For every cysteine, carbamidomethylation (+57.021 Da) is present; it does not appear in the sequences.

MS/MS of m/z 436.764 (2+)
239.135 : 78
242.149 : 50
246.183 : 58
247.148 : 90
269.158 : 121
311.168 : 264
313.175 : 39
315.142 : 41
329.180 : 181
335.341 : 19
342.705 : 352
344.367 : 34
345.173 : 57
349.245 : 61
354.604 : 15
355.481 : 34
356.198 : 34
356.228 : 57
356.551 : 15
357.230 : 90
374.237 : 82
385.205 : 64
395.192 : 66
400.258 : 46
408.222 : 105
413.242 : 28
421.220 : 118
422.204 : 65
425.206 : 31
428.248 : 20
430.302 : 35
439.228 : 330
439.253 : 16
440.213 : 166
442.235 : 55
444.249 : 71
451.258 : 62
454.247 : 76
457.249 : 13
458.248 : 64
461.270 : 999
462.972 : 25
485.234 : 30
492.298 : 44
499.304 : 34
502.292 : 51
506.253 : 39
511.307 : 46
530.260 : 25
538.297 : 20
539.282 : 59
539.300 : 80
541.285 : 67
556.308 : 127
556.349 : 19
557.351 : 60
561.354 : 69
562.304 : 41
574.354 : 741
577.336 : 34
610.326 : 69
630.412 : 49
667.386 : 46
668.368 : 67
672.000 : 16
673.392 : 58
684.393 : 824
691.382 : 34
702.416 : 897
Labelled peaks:
| m/z | ion |
|---|---|
| 246.183 | y2 |
| 374.237 | y3 |
| 461.270 | y4 |
| 574.354 | y5 |
| 702.416 | y6 |
| 356.228 | y3-H2O |
| 444.249 | y4-NH3 |
| 556.349 | y5-H2O |
| 684.393 | y6-H2O |
| 342.705 | y6-H2O^2+ |
| 610.326 | b6-NH3 |
| 428.248 | parent-NH3^2+ |
| 242.149 | int(IQ) |
| 311.168 | int(QLS-H2O) |
| 329.180 | int(QLS) |
Call: GIQLSQVK (near certain, 98%)
Intensity explained: 59%
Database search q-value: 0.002
Protein: Dihydrolipoamide acetyltransferase component of pyruvate dehydrogenase complex (SAMN05444388_101382, A0A1M5GET9)
Location: 263-270
Observed mass: 871.513 Da
Order not fixed by the main ion series: G1-I2, V7-K8

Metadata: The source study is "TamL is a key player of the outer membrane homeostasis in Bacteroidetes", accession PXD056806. The origin of the sample is Flavobacterium johnsoniae. Recorded for this sample: medium: CYE medium. The digesting enzyme was trypsin. The mass spectrometer used for acquisition was timsTOF Pro.